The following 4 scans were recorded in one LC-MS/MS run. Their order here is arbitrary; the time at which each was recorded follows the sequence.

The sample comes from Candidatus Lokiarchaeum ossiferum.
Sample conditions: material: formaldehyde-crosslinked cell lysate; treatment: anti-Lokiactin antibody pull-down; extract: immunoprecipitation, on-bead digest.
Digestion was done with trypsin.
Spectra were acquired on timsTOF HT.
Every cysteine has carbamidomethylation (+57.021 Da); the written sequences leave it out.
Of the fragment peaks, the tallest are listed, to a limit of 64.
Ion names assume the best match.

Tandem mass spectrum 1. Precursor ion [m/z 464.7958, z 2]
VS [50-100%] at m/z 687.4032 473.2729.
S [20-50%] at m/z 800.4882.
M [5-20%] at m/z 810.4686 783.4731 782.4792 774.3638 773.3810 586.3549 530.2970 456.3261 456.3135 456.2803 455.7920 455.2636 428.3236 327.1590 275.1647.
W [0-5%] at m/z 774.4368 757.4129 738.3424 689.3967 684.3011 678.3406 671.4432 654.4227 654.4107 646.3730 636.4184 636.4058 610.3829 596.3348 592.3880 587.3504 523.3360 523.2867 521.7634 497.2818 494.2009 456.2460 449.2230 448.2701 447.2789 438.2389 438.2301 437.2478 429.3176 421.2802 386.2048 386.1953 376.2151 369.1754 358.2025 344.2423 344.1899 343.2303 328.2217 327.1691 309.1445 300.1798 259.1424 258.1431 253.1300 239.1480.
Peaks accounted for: 473.27 y4, 687.40 y6, 800.49 y7, 586.35 y5, 455.26 y4-H2O, 456.28 prec-NH3 2+, 782.48 b7, 455.79 prec-H2O 2+, 783.47 y7-NH3, 456.31 b4, 428.32 a4, 376.22 y3, 258.14 y2-NH3, 456.25 y4-NH3, 654.42 b6, 328.22 int. LTI, 358.20 y3-H2O, 343.23 b3, 636.41 b6-H2O
Sequence: KLTIPTQK
Est. probability: 0.99
RT (min): 24.2

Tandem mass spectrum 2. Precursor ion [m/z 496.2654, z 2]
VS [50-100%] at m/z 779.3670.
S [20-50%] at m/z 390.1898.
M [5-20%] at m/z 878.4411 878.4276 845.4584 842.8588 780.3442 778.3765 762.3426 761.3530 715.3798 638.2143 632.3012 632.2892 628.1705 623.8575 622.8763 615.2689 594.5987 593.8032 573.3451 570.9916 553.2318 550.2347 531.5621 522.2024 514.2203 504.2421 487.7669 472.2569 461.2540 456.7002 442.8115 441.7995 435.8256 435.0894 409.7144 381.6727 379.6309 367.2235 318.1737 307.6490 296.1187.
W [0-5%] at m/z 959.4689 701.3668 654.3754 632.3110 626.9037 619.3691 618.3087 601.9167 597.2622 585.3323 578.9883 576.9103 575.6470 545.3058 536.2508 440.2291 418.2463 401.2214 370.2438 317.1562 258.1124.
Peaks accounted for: 779.37 y7, 390.19 y7 2+, 504.24 y5, 381.67 y7-NH3 2+, 615.27 y6-NH3, 878.44 y8, 318.17 y3, 762.34 y7-NH3, 307.65 y6-H2O 2+, 761.35 y7-H2O, 632.30 y6, 545.31 b5
Sequence: IVFQGENGK
Est. probability: 0.99
RT (min): 24.7

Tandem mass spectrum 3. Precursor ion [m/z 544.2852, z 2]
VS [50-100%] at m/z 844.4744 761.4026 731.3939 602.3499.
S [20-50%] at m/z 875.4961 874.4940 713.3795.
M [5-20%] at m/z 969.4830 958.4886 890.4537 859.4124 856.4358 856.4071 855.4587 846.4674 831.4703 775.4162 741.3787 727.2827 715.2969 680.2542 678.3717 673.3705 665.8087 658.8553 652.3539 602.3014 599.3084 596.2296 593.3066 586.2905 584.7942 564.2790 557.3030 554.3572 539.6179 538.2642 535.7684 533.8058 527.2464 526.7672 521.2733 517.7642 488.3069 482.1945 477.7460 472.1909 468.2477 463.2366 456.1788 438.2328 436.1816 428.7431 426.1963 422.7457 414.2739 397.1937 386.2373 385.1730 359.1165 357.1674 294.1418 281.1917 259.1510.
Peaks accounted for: 731.39 y6, 602.35 y5, 844.47 y7, 713.38 y6-H2O, 535.77 prec-NH3 2+, 488.31 y4, 422.75 y7 2+, 715.30 b6, 359.12 int. END
Sequence: ENIENDLLK
Est. probability: 0.98
RT (min): 37.7

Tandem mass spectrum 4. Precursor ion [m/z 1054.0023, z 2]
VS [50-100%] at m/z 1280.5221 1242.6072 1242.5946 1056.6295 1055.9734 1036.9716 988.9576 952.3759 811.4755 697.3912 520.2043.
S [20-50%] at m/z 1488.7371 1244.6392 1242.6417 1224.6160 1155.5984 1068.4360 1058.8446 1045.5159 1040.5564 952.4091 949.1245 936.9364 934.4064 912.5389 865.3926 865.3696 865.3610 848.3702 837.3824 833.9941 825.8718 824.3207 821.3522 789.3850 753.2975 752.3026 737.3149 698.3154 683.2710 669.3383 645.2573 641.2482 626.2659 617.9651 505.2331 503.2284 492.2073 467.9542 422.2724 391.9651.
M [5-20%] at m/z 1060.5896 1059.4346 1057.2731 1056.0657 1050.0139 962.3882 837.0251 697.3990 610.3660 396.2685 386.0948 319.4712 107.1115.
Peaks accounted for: 1280.52 b11-NH3, 697.39 y6, 1242.61 y11, 492.21 b4, 422.27 y3, 936.94 y16 2+, 952.41 b8, 1224.62 y11-H2O, 837.38 a7, 865.37 b7, 669.34 y12-H2O 2+, 1040.56 y9, 934.41 b8-H2O, 1155.60 y10, 752.30 b6, 610.37 y5
Sequence: FSEQEMLSDETLSTSFKK
Est. probability: 0.99
RT (min): 44.6